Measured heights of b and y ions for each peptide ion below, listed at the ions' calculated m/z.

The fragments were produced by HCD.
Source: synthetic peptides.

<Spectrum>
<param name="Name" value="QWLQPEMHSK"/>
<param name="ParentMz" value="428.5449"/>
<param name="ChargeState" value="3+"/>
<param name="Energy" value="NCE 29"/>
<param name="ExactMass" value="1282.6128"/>
<mzs>728.340 364.673 502.244 631.287 371.204 234.145 428.229 147.113 315.145 556.288 251.626</mzs>
<intensities>100.00 96.24 47.46 32.54 29.98 28.39 27.20 14.71 12.42 6.87 1.80</intensities>
<ion>"y6" "y6++" "y4" "y5" "y3" "y2" "b3" "y1" "b2" "b4" "y4++"</ion>
</Spectrum>

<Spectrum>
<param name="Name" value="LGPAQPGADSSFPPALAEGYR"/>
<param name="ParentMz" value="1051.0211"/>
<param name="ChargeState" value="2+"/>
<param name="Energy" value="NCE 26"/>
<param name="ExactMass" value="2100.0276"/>
<mzs>1634.781 973.510 467.261 965.968 817.894 1294.643 1128.532 881.923 1120.579 1409.670 339.203 1537.728 595.283 1207.611 994.479 395.204 876.457 807.400 268.166 1762.839 524.246 708.367 621.336 175.119</mzs>
<intensities>100.00 62.74 39.99 29.00 27.98 13.32 13.20 10.79 9.41 8.39 7.82 6.59 6.54 6.53 6.34 5.38 5.25 3.16 2.96 2.44 2.37 2.30 1.54 1.53</intensities>
<ion>"y16" "y9" "b5" "y19++" "y16++" "y12" "b12" "y17++" "y10" "y13" "b4" "y15" "y5" "y11" "y20++" "y3" "y8" "b9" "b3" "y17" "y4" "y6" "b7" "y1"</ion>
</Spectrum>

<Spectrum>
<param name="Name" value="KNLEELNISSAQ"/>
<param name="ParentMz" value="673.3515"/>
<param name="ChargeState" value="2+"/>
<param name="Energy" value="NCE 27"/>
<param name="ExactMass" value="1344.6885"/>
<mzs>147.076 218.114 954.525 841.441 1199.627 392.178 1041.557 305.146 477.766 727.398 1128.589 614.314 421.224 505.262 521.282 485.272 619.305 356.229 600.317 732.389 364.203 243.145</mzs>
<intensities>100.00 50.15 33.20 30.69 27.81 24.41 17.33 15.95 15.88 15.55 14.95 10.31 9.50 7.84 7.34 7.09 4.60 4.51 3.68 3.23 0.98 0.86</intensities>
<ion>"y1" "y2" "b8" "b7" "b11" "y4" "b9" "y3" "b8++" "b6" "b10" "b5" "b7++" "y5" "b9++" "b4" "y6" "b3" "b11++" "y7" "b6++" "b2"</ion>
</Spectrum>

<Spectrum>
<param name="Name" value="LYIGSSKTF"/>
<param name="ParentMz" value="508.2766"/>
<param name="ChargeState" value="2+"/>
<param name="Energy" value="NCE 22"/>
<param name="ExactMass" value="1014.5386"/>
<mzs>739.398 277.155 626.314 370.203 390.239 902.462 569.293 166.086 850.467 451.735 267.134 749.419 482.261 447.260 395.229 425.737 534.292 621.324 375.213</mzs>
<intensities>100.00 81.59 63.77 13.44 10.78 8.80 7.66 6.23 6.07 4.90 4.52 3.07 3.00 2.37 1.45 1.17 0.88 0.54 0.35</intensities>
<ion>"y7" "b2" "y6" "y7++" "b3" "y8" "y5" "y1" "b8" "y8++" "y2" "b7" "y4" "b4" "y3" "b8++" "b5" "b6" "b7++"</ion>
</Spectrum>

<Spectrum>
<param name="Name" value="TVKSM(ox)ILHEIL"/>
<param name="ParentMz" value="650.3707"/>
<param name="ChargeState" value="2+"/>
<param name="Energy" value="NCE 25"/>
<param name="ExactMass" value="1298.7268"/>
<mzs>528.281 550.313 245.186 201.123 971.523 1099.618 511.287 463.760 926.513 132.102 789.454 329.218 624.372 486.265 676.370 599.847 416.250</mzs>
<intensities>100.00 33.67 19.42 19.34 13.51 13.43 10.27 9.67 7.15 7.09 5.91 4.16 3.69 2.90 2.88 2.42 2.03</intensities>
<ion>"b9++" "y9++" "y2" "b2" "y8" "y9" "y4" "b8++" "b8" "y1" "b7" "b3" "y5" "y8++" "b6" "y10++" "b4"</ion>
</Spectrum>

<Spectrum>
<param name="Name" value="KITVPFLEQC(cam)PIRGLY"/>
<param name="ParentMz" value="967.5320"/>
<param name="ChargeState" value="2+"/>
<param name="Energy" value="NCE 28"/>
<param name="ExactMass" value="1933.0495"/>
<mzs>442.302 1492.762 746.884 876.995 718.425 1135.556 343.234 242.186 1006.514 878.455 791.942 1248.641 796.419 508.288 799.508 928.550 1395.709 686.424 1216.639 182.081 903.485 1056.609 539.355 820.453 846.943 698.358</mzs>
<intensities>100.00 55.57 42.80 25.22 16.13 15.44 15.27 14.53 13.98 11.59 10.39 7.77 7.48 6.63 6.55 5.74 4.99 4.32 4.21 3.54 3.40 3.12 2.69 2.61 2.14 0.97</intensities>
<ion>"b4" "y12" "y12++" "b15++" "y6" "y9" "b3" "b2" "y8" "y7" "b13++" "y10" "y13++" "y4" "b7" "b8" "y11" "b6" "b10" "y1" "y15++" "b9" "b5" "b14++" "y14++" "y11++"</ion>
</Spectrum>